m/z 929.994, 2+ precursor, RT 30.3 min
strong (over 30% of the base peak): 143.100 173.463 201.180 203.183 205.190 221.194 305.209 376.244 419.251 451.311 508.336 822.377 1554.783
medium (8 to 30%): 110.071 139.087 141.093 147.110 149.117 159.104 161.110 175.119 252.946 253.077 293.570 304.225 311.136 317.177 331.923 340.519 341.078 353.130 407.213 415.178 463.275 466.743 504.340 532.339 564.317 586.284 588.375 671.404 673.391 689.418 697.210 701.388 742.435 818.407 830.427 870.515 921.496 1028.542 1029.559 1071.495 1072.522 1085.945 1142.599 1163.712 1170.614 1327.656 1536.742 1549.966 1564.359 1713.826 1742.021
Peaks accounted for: y1 +K(+304.21) at 451.311 | y2 +G at 508.336 | y3 +Y at 671.404 | y4 +A at 742.435 | y6 +TW at 1029.559 | b1 +(+304.21)-A at 376.244 | b2 +S at 463.275 | b3 +T at 564.317 | b4 +H at 701.388 | b5 +E at 830.427 | a4 at 673.391 | parent-NH3++ at 921.496 | Imm-H at 110.071 | intact tag at 305.209
Rank 1: (+304.21)-ASTHETWAYGK(+304.21)
Reliability: almost certain, 99%
Chemical formula: C70[13C]14H127N21[15N]2O24 | Theoretical neutral mass: 1857.9835 Da | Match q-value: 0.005 | Protein match: Actinin alpha 2 (ACTN2, A0A8D1QD64) | Precursor neutral mass: 1857.973 Da

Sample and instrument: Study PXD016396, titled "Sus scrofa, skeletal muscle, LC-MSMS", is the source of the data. Sample from Sus scrofa domesticus. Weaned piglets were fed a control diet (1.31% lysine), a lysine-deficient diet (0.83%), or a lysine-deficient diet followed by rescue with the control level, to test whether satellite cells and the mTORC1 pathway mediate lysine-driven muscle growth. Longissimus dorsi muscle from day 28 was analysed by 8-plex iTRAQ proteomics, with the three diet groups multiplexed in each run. Recorded for this sample: run type: fraction series; strain: Duroc x Landrace x Large White crossbred; material: longissimus dorsi skeletal muscle; multiplexed diets: control (1.31% lysine), lysine deficiency (0.83% lysine), lysine rescue, pooled reference; fraction: 12. Proteins were subjected to digestion with trypsin. These are HCD spectra acquired on Orbitrap Fusion.